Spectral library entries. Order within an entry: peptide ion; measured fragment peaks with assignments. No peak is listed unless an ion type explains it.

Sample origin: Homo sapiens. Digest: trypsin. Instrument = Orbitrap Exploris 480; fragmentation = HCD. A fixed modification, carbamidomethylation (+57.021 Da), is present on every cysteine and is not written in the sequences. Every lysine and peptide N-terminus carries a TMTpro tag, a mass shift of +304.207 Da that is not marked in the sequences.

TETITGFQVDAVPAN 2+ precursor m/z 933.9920
	[120.081,83] imm(F)
	[141.102,45] internal PA-CO
	[159.076,7] internal TG
	[169.097,60] internal PA
	[169.133,9] internal VP-CO
	[177.102,7] internal GF-CO
	[187.071,11] y2-NH3
	[197.128,7] internal VP
	[204.098,27] y2
	[205.096,6] internal GF
	[215.139,6] internal TI
	[276.134,7] internal FQ
	[283.140,13] y3-H2O
	[284.124,18] y3-NH3
	[301.150,100] y3
	[305.214,42] cleaved tag
	[333.155,8] internal GFQ
	[343.161,11] internal QVD
	[406.262,7] b1
	[434.202,10] internal TGFQ
	[535.303,9] b2
	[636.351,24] b3
	[721.442,10] a4
	[731.424,9] b4-H2O
	[749.436,46] b4
	[832.473,7] b5-H2O
	[850.483,34] b5
	[889.496,7] b6-H2O
	[907.504,53] b6
	[1026.577,14] a7
	[1054.573,49] b7
	[1182.627,26] b8
	[1281.699,9] b9
	[1396.728,25] b10
	[1467.764,19] b11
	[1566.832,6] b12
How sure: 0.99

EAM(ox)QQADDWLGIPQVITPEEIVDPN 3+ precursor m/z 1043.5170
	[159.092,60] imm(W)
	[213.087,27] y2-NH3
	[230.113,100] y2
	[305.214,20] cleaved tag
	[325.187,43] internal PQV
	[345.140,21] y3
	[356.145,26] internal PEE
	[434.256,11] b1
	[438.271,12] internal IPQV
	[457.192,11] internal TPEE
	[469.228,16] internal PEEI
	[505.293,10] b2
	[539.317,16] internal PQVIT
	[568.299,7] internal PEEIV
	[652.329,14] b3
	[683.323,22] internal PEEIVD
	[780.384,17] b4
	[908.443,16] b5
	[979.481,13] b6
	[1094.509,10] b7
	[1145.535,9] b8-CH4SO
	[1209.535,36] b8
	[1501.723,6] b11-CH4SO
	[1502.730,9] b11-CH4SO iso1
	[1565.718,11] b11
	[1614.805,7] b12-CH4SO
	[1678.802,10] b12
How sure: 0.99